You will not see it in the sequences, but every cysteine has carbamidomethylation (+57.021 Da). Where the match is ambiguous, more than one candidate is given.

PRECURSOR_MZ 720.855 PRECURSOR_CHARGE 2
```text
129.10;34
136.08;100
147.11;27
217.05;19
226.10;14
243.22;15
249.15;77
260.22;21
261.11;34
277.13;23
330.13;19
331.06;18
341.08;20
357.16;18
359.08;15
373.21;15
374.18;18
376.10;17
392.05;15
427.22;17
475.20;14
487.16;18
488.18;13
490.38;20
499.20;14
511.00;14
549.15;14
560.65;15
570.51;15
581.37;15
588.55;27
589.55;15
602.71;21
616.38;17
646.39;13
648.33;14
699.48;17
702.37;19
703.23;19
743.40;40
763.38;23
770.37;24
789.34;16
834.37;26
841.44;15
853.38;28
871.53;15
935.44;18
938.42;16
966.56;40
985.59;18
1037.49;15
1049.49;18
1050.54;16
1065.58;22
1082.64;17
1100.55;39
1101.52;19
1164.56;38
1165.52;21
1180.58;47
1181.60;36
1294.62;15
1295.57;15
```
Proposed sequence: LYDNTAM(+15.99)ENLLK - firm
PTMs: oxidation on M7
Formula: C62H101N15O22S
Theoretical neutral mass: 1439.6966 Da
Backbone bonds with an ion: 9 of 11
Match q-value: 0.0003
Taxon: Solanum lycopersicum
Annotated peaks: 136.08 (imm(Y)), 249.15 (a2), 1164.56 (y10), 129.10 (y1-H2O), 147.11 (y1), 834.37 (y7), 277.13 (b2), 763.38 (y6), 260.22 (y2), 1165.52 (y10 M+1), 1049.49 (y9), 374.18 (b3-H2O), 935.44 (y8), 616.38 (y5), 373.21 (y3), 392.05 (b3), 1294.62 (b11), 1295.57 (b11 M+1)

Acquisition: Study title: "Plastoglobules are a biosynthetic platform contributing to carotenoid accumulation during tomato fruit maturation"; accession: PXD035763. The material is from Solanum lycopersicum. The sample: strain: Micro-Tom; material: fruit plastoglobules. Protease for the digest: trypsin. The experiment used Orbitrap Exploris 480 as its mass spectrometer. Low-resolution MS/MS; allow 0.5 m/z on fragment masses.